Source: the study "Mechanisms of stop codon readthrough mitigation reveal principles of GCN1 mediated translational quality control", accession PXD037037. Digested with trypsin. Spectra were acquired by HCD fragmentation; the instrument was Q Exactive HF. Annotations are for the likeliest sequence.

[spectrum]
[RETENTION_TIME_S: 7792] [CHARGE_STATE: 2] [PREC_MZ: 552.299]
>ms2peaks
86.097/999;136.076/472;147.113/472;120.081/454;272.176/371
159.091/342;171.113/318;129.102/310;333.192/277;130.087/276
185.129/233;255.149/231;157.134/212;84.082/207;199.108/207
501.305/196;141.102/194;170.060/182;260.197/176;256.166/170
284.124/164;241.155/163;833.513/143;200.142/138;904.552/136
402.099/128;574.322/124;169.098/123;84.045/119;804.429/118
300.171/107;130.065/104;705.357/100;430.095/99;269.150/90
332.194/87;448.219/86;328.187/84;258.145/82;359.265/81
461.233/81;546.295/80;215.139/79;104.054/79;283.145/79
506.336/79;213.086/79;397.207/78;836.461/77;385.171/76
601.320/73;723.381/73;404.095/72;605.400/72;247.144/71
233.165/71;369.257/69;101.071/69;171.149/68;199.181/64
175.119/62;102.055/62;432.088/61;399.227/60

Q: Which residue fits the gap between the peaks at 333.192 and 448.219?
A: Between the peaks lies a gap of 115.027, matching aspartate (D), for which the residue mass is 115.027.

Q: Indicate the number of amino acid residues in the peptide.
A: 9 residues in total.

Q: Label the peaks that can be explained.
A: imm(K-NH3) (84.082), imm(L/I) (86.097), y1-H2O (129.102), y1-NH3 (130.087), y1 (147.113), imm(W) (159.091), int VSA (258.145), a2 (272.176), b2 (300.171), y2 (333.192), y3 (448.219), y6 (705.357), y7 (804.429)

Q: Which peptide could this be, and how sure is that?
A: WLVSAVDWK [0.99]
Probable co-eluting peptide: TPADIVFVIK [z=2] - b2 (199.108), y2 (260.197), y3 (359.265), b4 (385.171), y4 (506.336), y5 (605.400), y7 (833.513), y8 (904.552)